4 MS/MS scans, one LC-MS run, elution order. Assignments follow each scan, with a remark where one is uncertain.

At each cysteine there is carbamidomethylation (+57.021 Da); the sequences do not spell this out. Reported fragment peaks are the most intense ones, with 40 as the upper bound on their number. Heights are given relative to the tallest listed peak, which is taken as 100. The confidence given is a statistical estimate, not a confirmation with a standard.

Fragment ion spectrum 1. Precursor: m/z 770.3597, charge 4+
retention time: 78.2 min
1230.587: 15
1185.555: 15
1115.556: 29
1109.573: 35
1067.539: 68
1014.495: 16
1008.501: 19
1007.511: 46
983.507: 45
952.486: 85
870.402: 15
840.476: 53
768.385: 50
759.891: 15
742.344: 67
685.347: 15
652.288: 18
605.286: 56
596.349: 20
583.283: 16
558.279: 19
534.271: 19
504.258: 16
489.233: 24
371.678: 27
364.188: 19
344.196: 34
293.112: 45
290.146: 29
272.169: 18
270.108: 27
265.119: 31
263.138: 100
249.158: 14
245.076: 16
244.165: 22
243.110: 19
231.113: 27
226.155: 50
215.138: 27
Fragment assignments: no assignments
Candidates, best first: no reliable match
Precursor neutral mass: 3077.410 Da

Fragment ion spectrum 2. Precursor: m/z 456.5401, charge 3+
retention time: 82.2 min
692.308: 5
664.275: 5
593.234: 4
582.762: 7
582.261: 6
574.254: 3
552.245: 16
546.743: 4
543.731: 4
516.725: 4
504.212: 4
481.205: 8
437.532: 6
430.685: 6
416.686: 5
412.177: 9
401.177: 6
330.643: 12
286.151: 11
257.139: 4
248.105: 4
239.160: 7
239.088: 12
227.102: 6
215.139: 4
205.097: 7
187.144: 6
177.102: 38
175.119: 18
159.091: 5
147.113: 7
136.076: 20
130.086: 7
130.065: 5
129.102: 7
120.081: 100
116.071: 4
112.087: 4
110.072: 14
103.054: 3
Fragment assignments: no assignments
Candidates, best first: unassigned
Precursor neutral mass: 1366.598 Da

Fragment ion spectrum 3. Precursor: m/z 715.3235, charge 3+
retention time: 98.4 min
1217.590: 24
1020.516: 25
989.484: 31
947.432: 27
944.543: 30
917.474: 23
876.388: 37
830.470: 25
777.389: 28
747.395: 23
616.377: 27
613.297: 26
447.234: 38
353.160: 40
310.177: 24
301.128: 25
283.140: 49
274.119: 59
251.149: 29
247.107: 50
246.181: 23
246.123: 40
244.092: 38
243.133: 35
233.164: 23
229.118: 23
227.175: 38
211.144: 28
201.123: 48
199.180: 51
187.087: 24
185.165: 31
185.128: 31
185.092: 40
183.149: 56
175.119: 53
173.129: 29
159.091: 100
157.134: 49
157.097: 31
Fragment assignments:
310.177 → y(2)
447.234 → y(3)
876.388 → y(6)
947.432 → y(7)
159.091 → W immonium
Candidates, best first:
* (pyro)-QEVPSWLENMAYEHHYK [35%]
Precursor neutral mass: 2142.949 Da

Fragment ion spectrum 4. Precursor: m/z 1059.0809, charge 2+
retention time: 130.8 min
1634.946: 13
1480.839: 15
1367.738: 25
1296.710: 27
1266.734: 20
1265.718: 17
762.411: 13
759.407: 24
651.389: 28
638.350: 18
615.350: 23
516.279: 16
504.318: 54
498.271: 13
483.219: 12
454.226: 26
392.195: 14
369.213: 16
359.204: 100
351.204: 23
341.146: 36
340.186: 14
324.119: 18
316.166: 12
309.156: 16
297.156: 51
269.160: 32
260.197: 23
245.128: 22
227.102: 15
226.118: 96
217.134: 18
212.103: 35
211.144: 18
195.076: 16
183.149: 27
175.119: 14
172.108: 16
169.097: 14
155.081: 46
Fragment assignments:
260.197 → y(2)
504.318 → y(4)
651.389 → y(5)
1265.718 → y(11)
341.146 → b(4)
483.219 → b(6)
Candidates, best first:
* GEPGAAPLSAPAFSLVFPFLK at M+1 [75%]
Precursor neutral mass: 2116.147 Da (M+1 peak)

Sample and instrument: Organism: Homo sapiens. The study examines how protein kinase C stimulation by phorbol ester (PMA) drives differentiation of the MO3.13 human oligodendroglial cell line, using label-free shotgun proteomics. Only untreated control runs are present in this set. Conditions of this sample: strain: MO3.13 oligodendroglial cell line; material: cells; treatment: untreated control; medium: DMEM high glucose with 10% FBS. Proteins were proteolysed with trypsin. These are HCD spectra acquired on Q Exactive.